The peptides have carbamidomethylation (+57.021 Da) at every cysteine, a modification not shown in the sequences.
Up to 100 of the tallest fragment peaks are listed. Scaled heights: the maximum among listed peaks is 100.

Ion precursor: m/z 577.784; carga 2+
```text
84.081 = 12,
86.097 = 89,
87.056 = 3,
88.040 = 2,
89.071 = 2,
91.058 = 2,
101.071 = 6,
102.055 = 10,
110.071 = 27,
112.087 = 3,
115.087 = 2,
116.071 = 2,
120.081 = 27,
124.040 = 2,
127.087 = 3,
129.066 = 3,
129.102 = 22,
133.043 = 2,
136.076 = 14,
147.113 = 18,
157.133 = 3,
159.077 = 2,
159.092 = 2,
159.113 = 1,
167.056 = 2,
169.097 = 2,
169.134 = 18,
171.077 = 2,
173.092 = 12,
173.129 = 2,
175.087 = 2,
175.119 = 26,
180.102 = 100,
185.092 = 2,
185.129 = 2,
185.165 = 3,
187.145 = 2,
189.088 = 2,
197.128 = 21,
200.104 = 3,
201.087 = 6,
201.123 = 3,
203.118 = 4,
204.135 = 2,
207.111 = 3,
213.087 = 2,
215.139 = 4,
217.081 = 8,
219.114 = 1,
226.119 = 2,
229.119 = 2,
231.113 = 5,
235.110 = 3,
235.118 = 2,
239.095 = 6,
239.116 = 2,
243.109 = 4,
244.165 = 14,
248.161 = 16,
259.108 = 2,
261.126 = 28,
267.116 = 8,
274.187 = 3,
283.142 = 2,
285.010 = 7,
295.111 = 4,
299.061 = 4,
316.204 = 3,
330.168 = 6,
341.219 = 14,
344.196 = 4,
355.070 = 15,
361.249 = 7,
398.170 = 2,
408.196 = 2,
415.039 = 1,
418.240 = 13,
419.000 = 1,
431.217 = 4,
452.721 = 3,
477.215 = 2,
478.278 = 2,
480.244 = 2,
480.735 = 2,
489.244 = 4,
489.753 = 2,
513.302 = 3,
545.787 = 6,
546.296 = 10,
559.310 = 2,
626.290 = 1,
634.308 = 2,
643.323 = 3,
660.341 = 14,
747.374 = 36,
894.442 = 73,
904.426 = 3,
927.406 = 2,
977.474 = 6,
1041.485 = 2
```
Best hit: LM[Oxidation]FSNQGSVR
Estimated probability: 99%
Chemical formula: C48H79N15O16S
Monoisotopic mass: 1153.5550 Da
Cleavages seen: 8 of 9
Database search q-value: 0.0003
Measured neutral mass: 1153.553 Da
Ions assigned: Imm-L/I = 86.097, Imm-N = 87.056, Imm-Q = 101.071, Imm-R-17 = 112.087, Imm-F = 120.081, y1 = 175.119, b2-64 = 197.128, b2 = 261.126, y2 = 274.187, y3-17 = 344.196, b3 = 408.196, y4 = 418.240, b4-18 = 477.215, p-64^2 = 545.787, y5 = 546.296, y6 = 660.341, y7 = 747.374, y8 = 894.442, y9-64 = 977.474, y9 = 1041.485

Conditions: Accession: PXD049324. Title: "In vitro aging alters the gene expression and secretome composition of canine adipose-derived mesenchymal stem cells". The sample was taken from Canis lupus familiaris. The digest was prepared with trypsin. MS used: Q Exactive Plus.